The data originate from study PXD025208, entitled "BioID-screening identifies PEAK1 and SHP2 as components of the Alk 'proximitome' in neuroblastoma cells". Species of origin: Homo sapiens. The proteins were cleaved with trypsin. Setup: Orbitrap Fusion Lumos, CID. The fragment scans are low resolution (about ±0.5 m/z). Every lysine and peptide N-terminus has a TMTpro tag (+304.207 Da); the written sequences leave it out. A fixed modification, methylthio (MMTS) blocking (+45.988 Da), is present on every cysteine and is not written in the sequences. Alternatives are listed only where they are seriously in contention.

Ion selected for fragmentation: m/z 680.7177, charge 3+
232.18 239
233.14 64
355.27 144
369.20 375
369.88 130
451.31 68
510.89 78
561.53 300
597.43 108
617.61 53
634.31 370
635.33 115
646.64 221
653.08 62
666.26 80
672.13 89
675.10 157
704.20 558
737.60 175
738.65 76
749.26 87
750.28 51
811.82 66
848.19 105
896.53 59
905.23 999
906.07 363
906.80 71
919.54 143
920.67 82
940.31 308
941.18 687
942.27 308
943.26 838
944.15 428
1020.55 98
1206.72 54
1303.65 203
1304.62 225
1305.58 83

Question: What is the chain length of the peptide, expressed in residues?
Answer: Length: 13 residues.

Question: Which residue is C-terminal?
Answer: That is arginine (R).

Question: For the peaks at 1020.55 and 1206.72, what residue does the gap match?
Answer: Observed difference: 186.17. Matching residue: tryptophan (W). Residue mass: 186.08.

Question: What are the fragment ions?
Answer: y2 at 232.18; y6 at 634.31; y7 at 749.26; y9 at 919.54; y10 at 1020.55; y11 at 1206.72; y12 at 1303.65; b1 at 737.60; b1^2 at 369.20; b4^2 at 561.53; b6^2 at 646.64; b7^2 at 704.20; b11^2 at 905.23; y9-18^2 at 451.31; parent-18^3 at 675.10; y6+i at 635.33; b1+i at 738.65; y7+i at 750.28; y9+i at 920.67

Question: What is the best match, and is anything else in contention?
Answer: KPWTAVDTSVDGR
Certainty: very strong
Close rivals: none

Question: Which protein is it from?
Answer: Cation-independent mannose-6-phosphate receptor (IGF2R, P11717), residues 1104 to 1116.

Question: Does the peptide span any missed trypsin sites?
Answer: There are none.

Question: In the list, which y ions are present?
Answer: y2, y6, y7, y9, y10, y11 and y12.